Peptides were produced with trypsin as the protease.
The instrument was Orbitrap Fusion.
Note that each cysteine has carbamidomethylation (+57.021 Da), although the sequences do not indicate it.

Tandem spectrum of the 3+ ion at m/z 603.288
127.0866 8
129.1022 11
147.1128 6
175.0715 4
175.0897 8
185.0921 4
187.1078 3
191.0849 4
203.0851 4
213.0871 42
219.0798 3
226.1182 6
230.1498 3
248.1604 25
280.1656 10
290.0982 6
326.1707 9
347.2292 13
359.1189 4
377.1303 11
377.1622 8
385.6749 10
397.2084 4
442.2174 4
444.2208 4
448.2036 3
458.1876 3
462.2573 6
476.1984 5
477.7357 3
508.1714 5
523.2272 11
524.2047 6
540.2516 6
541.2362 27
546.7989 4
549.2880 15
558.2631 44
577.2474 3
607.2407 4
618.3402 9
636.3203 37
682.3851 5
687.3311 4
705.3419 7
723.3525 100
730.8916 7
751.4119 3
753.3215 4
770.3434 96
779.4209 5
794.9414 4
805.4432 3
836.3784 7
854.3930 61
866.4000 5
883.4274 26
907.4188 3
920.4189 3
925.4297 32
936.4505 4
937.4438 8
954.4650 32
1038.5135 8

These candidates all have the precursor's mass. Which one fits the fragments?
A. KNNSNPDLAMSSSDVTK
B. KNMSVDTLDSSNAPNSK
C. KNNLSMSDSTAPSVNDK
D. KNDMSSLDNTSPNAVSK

A, that is, KNNSNPDLAMSSSDVTK.

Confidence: high
Fragment assignments: 129.1022 [y1-H2O+]; 147.1128 [y1+]; 175.0715 [internal SS]; 175.0897 [internal AM-CO]; 185.0921 [internal PD-CO]; 191.0849 [internal MS-CO]; 203.0851 [internal AM]; 213.0871 [internal PD]; 219.0798 [internal MS]; 226.1182 [b2-NH3+]; 230.1498 [y2-H2O+]; 248.1604 [y2+]; 290.0982 [internal SSD]; 326.1707 [internal PDL]; 347.2292 [y3+]; 377.1303 [internal SSSD]; 377.1622 [b7-NH3++]; 385.6749 [b7++]; 397.2084 [internal PDLA]; 442.2174 [b8++]; 444.2208 [b4+]; 462.2573 [y4+]; 477.7357 [b9++]; 540.2516 [b5-H2O+]; 541.2362 [b5-NH3+]; 549.2880 [y5+]; 558.2631 [b5+]; 636.3203 [y6+]; 705.3419 [y7-H2O+]; 723.3525 [y7+]; 753.3215 [b7-NH3+]; 770.3434 [b7+]; 836.3784 [y8-H2O+]; 854.3930 [y8+]; 866.4000 [b8-NH3+]; 883.4274 [b8+]; 907.4188 [y9-H2O+]; 925.4297 [y9+]; 936.4505 [b9-H2O+]; 937.4438 [b9-NH3+]; 954.4650 [b9+]; 1038.5135 [y10+]